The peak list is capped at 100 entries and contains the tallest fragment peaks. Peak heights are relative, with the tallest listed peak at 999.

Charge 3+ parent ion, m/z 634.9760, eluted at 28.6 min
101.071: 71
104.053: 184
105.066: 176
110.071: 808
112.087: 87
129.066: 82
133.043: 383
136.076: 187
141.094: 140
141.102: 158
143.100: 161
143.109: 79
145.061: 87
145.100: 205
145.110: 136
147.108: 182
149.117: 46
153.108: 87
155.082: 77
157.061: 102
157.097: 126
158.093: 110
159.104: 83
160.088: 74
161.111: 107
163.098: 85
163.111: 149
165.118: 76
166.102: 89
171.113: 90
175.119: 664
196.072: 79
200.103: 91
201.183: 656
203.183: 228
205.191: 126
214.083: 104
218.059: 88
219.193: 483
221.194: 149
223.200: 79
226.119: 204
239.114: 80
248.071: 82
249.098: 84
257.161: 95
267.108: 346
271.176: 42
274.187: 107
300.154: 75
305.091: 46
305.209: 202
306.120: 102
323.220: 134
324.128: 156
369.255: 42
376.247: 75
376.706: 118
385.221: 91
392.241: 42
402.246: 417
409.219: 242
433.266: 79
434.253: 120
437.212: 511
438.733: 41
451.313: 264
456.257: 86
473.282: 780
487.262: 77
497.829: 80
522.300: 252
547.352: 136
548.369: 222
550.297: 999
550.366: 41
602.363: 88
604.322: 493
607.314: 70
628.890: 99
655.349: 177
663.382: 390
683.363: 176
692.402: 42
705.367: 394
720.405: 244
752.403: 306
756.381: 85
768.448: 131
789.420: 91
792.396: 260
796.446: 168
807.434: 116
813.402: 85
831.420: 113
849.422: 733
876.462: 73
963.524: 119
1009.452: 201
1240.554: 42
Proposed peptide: HEGLLIGSSC(cam)GSTMAGAVR (99%)
PTMs: carbamidomethylation on C10; Formula: C77H131N25O27S2; Cleavages seen: 16 of 18; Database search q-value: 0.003; Observed mass: 1901.906 Da
What each peak is:
ion	m/z
b5	550.297
immonium H	110.071
y5	473.282
y9	849.422
y1	175.119
b4	437.212
y6	604.322
y4	402.246
y7	705.367
b6	663.382
immonium C(cam)	133.043
b2	267.108
y8	792.396
a5	522.300
b7	720.405
a4	409.219
y10	1009.452
immonium M	104.053
b3	324.128
b8	807.434
y9-H2O	831.420
y1-NH3	158.093
y2	274.187
b3-H2O	306.120
y2-NH3	257.161
y4-NH3	385.221
b8-H2O	789.420
internal-AGA	200.103
internal-GL	171.113
internal-C(cam)G	218.059
internal-GS	145.061
immonium R-NH3	112.087
y5-NH3	456.257
b2-H2O	249.098
internal-AG	129.066
internal-SC(cam)	248.071
a2	239.114
internal-EGL	300.154
b9-H2O	876.462
internal-AG-CO	101.071
internal-SC(cam)G	305.091
b9-H2O++	438.733

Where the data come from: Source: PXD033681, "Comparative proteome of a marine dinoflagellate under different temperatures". Organism(s): Prorocentrum donghaiense. Enzyme used for proteolysis: trypsin. MS instrument: Q Exactive | fragmentation: HCD.